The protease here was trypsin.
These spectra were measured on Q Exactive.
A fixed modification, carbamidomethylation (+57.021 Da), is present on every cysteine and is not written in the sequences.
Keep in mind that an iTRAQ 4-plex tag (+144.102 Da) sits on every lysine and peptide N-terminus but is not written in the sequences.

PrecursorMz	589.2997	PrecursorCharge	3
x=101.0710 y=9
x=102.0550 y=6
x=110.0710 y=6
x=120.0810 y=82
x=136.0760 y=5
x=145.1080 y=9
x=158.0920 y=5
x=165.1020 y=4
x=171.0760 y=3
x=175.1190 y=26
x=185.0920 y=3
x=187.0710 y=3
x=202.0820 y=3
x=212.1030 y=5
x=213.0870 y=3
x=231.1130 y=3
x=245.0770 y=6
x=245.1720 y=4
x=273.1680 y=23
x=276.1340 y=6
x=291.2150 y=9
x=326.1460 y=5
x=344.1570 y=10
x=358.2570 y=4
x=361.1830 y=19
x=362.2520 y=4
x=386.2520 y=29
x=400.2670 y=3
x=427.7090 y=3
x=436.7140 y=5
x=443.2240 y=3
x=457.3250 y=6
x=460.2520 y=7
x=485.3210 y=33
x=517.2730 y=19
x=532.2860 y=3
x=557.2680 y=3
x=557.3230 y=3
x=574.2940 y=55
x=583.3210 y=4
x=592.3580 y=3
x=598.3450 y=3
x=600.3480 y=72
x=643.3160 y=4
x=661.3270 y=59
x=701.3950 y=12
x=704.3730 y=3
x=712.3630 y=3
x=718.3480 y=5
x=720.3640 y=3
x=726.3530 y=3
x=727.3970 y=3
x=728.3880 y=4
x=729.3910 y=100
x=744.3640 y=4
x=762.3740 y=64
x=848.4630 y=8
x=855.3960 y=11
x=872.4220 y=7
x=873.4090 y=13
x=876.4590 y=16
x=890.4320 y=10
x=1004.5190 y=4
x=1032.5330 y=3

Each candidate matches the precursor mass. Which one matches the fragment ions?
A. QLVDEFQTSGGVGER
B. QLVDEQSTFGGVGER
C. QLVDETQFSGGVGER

Candidate A.

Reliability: very strong, 99%
Peak identities: 101.0710: Q immonium | 102.0550: E immonium | 120.0810: F immonium | 145.1080: cleaved tag | 158.0920: y1-NH3 | 175.1190: y1 | 187.0710: int GE | 202.0820: int SGG | 245.0770: int DE | 245.1720: a1 | 273.1680: b1 | 276.1340: int FQ | 344.1570: y3-NH3 | 358.2570: a2 | 361.1830: y3 | 386.2520: b2 | 436.7140: y9-H2O++ | 443.2240: y4-NH3 | 457.3250: a3 | 460.2520: y4 | 485.3210: b3 | 517.2730: y5 | 557.2680: y6-NH3 | 574.2940: y6 | 583.3210: b4-NH3 | 600.3480: b4 | 643.3160: y7-H2O | 661.3270: y7 | 701.3950: a5 | 712.3630: b5-NH3 | 729.3910: b5 | 744.3640: y8-H2O | 762.3740: y8 | 848.4630: a6 | 872.4220: y9-H2O | 873.4090: y9-NH3 | 876.4590: b6 | 890.4320: y9 | 1004.5190: b7